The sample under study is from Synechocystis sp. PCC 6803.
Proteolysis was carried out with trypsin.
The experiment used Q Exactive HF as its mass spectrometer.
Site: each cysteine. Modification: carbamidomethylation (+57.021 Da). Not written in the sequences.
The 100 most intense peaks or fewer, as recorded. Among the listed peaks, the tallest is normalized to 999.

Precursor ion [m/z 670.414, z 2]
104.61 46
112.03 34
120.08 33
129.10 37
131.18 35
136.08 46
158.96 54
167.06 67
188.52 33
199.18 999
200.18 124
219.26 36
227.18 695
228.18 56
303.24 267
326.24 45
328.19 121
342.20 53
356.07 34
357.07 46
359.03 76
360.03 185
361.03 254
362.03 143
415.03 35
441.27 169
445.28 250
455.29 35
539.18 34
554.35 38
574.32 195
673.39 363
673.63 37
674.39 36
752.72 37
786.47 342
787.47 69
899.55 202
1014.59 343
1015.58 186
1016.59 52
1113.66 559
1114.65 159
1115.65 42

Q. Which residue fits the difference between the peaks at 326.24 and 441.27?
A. The interval measures 115.03 and matches aspartate (D), residue mass 115.03.

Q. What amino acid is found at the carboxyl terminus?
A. K, that is, lysine.

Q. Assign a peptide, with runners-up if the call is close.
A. LIVDLIVEGGLAK (confidence 99%)

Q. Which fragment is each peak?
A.
ion	m/z
y1-H2O+	129.10
a2+	199.18
a2+ isotope	200.18
b2+	227.18
b2+ isotope	228.18
b3+	326.24
int(IVD)	328.19
int(DLI)	342.20
b4+	441.27
y5+	445.28
int(LIVE)	455.29
b5+	554.35
y6+	574.32
y7+	673.39
y7+ isotope	674.39
y8+	786.47
y8+ isotope	787.47
y9+	899.55
y10+	1014.59
y10+ isotope	1015.58
y10+ 2nd isotope	1016.59
y11+	1113.66

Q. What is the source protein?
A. Ketol-acid reductoisomerase (NADP(+)) (ilvC, P29107), residues 234 to 246.

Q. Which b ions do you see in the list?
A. b2, b3, b4 and b5.